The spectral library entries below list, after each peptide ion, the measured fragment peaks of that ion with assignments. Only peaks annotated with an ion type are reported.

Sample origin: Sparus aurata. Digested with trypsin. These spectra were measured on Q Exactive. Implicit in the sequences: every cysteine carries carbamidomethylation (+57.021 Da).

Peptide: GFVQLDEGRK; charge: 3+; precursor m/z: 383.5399
<peaks>
(84.05 7) [imm(E-H2O)]
(84.08 29) [imm(K-NH3)]
(86.10 100) [imm(L/I)]
(88.04 4) [imm(D)]
(101.07 5) [imm(Q)]
(101.11 4) [imm(K)]
(120.08 93) [imm(F)]
(129.10 23) [y1-H2O]
(130.09 10) [y1-NH3]
(147.11 11) [y1]
(177.10 48) [a2]
(205.10 6) [b2]
(228.13 9) [int VQ]
(360.24 9) [y3]
(414.22 8) [y7-H2O²⁺]
(414.71 13) [y7-NH3²⁺]
(489.28 10) [y4]
(604.30 11) [y5]
(717.39 14) [y6]
</peaks>
Confidence: 0.99

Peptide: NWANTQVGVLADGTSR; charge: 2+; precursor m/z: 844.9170
<peaks>
(273.13 71) [a2]
(301.13 53) [b2]
(420.22 69) [y4]
(606.28 27) [y6]
(719.37 46) [y7]
(875.46 100) [y9]
(974.52 43) [y10]
(1102.58 34) [y11]
(1203.63 23) [y12]
(1317.68 25) [y13]
(1388.71 29) [y14]
</peaks>
Confidence: 0.90

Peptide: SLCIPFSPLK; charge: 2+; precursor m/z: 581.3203
<peaks>
(84.08 16) [imm(K-NH3)]
(86.10 100) [imm(L/I)]
(120.08 46) [imm(F)]
(129.10 26) [y1-H2O]
(130.09 18) [y1-NH3]
(133.04 65) [imm(C(cam))]
(147.11 21) [y1]
(173.13 79) [a2]
(201.12 23) [b2]
(260.20 9) [y2]
(332.16 9) [int PFS]
(357.25 41) [y3]
(358.21 25) [int IPF]
(361.15 19) [b3]
(444.28 22) [y4]
(688.40 80) [y6]
</peaks>
Confidence: 0.99